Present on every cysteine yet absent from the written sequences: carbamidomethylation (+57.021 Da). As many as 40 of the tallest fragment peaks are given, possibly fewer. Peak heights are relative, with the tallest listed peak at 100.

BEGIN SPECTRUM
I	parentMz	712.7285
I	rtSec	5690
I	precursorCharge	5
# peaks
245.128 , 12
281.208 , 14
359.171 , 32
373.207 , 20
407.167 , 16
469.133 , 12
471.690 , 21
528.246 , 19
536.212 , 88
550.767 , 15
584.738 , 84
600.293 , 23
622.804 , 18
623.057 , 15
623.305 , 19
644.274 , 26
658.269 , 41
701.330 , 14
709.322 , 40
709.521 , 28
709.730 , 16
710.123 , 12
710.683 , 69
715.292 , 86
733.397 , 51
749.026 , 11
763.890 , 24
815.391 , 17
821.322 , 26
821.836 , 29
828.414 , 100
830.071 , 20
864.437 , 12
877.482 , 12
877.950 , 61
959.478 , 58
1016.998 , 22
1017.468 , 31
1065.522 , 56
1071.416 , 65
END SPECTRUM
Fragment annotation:
mz,ion
815.391,y7
763.890,y13++
828.414,y14++
877.950,y15++
959.478,y16++
1016.998,y17++
1065.522,y18++
710.683,y18+++
830.071,y21+++
407.167,b6++
471.690,b7++
1071.416,b8
536.212,b8++
584.738,b9++
658.269,b10++
715.292,b11++
821.322,b13++
245.128,int PF
359.171,int PFN
Sequence: HFFHEDEEPFNPDYVEVDRILDESHSIDK at M+1, good
Modified residues: none; Molecular formula: C159H224N40O54; Monoisotopic mass: 3557.6012 Da; Share of listed intensity explained: 67%; Protein match: Chromodomain-helicase-DNA-binding protein 8 (CHD8, Q9HCK8); Residues: 710-738; Species: Homo sapiens; Observed mass: 3558.606 Da (M+1 peak); Residues the ladder does not order: H1-D6, V17-D22, E23-K29

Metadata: Biological source: Homo sapiens. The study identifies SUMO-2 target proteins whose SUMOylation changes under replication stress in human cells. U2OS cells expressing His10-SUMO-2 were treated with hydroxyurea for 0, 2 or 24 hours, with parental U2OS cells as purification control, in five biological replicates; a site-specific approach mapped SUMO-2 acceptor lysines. Sample conditions: strain: U2OS; treatment: hydroxyurea; time: 2 h; extract: His10-SUMO-2 conjugate purification (denaturing). Digestion of the proteins employed trypsin. MS/MS fragmentation: HCD.